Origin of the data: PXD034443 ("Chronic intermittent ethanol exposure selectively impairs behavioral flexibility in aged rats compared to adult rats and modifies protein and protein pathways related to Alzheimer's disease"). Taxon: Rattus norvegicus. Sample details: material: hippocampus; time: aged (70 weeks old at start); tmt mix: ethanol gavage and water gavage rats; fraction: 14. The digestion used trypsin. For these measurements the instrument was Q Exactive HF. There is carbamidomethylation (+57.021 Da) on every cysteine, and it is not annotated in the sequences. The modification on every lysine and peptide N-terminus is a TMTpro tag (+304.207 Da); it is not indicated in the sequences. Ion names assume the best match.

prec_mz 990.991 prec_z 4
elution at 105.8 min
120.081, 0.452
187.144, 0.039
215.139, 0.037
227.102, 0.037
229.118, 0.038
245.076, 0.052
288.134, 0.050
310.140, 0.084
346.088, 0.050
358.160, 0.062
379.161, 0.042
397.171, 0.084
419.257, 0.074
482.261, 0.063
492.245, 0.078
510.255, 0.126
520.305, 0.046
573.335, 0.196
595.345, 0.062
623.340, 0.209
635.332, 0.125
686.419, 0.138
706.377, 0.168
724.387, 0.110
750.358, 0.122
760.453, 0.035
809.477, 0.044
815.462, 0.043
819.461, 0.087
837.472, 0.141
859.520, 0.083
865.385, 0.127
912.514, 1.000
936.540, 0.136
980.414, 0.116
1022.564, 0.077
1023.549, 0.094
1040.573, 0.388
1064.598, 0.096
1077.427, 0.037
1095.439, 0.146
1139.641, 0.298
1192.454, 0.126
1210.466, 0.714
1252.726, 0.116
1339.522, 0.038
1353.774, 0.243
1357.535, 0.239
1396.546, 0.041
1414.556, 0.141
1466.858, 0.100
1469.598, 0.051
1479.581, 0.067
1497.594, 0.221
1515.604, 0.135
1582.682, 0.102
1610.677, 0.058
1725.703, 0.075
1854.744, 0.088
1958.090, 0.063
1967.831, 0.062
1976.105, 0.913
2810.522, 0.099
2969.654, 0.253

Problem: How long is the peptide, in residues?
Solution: 33 residues long.

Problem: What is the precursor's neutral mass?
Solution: The m/z less the proton mass (1.00728), all multiplied by 4, is 3959.935 Da.

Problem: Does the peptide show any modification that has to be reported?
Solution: No, nothing to report.

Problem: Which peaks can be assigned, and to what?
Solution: 573.34 [y5], 686.42 [y6 +L], 815.46 [y7 +E], 912.51 [y8 +P], 1040.57 [y9 +Q], 1139.64 [y10 +V], 1252.73 [y11 +L], 1353.77 [y12 +T], 1466.86 [y13 +I], 1976.11 [y18], 419.26 [b1 +N], 520.31 [b2 +T], 635.33 [b3 +D], 750.36 [b4 +D], 865.39 [b5 +D], 980.41 [b6 +D], 1095.44 [b7 +D], 1210.47 [b8 +D], 1357.54 [b9 +F], 1414.56 [b10 +G], 1515.60 [b11 +T], 1022.56 [y9-18], 1023.55 [y9-17], 1958.09 [y18-18], 1077.43 [b7-18], 1192.45 [b8-18], 1339.52 [b9-18], 1396.55 [b10-18], 1497.59 [b11-18], 1610.68 [b12-18], 1725.70 [b13-18], 1854.74 [b14-18], 1967.83 [b15-18], 187.14 [int(TI-28)], 215.14 [int(TI)], 227.10 [int(PE)], 229.12 [int(ID)], 245.08 [int(DE)], 310.14 [int(PPD)], 346.09 [int(DDD)], 358.16 [int(IDE)], 397.17 [int(PPDS)], 510.26 [int(PPDSL)], 623.34 [int(PPDSLI)], 120.08 [F immonium]

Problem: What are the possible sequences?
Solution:
1) NTDDDDDDFGTIDELPPDSLITLVQPELPTLSR, secure